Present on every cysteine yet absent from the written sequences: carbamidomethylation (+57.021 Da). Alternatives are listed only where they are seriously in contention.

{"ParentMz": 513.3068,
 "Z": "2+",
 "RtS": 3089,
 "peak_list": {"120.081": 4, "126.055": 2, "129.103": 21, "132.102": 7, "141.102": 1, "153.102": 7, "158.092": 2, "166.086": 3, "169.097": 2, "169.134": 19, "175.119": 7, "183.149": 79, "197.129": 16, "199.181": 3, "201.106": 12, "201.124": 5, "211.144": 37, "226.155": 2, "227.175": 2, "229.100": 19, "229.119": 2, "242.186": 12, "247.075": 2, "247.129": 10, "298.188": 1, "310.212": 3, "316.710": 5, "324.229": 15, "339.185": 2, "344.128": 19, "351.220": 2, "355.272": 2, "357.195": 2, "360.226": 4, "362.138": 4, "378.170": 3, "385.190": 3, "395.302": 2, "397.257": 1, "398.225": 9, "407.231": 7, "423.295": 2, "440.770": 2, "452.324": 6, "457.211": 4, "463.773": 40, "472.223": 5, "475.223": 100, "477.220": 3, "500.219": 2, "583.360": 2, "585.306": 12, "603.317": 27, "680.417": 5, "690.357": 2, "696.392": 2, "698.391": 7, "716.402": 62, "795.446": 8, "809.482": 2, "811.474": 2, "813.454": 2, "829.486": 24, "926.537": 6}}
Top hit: VPILKPMDL, 0.99
Modified residues: none
Precursor error: -0.0 ppm
Matched intensity: 83%
Cleavages seen: 8 of 8
From protein: Serine/threonine-protein phosphatase 2A 55 kDa regulatory subunit B delta isoform (PPP2R2D, Q66LE6)
Species: Homo sapiens
Stretches of unproven order: none
Peaks accounted for: 475.223 -> y4, 183.149 -> int PI-CO, 716.402 -> y6, 463.773 -> y8++, 211.144 -> int PI, 603.317 -> y5, 829.486 -> y7, 169.134 -> a2, 344.128 -> int PMD, 229.100 -> int PM, 197.129 -> b2, 324.229 -> int PIL, 201.106 -> int PM-CO, 585.306 -> y5-H2O, 242.186 -> int LK, 247.129 -> y2, 698.391 -> y6-H2O, 132.102 -> y1, 452.324 -> int PILK, 926.537 -> y8, 680.417 -> int PILKPM, 472.223 -> int KPMD, 457.211 -> y4-H2O, 310.212 -> b3, 199.181 -> int IL-CO, 378.170 -> y3, 357.195 -> int KPM, 355.272 -> int ILK, 395.302 -> a4, 226.155 -> int KP, 423.295 -> b4, 227.175 -> int IL, 811.474 -> y7-H2O, 247.075 -> int MD, 229.119 -> y2-H2O

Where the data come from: Sample from Homo sapiens. Method used for fragmentation: HCD.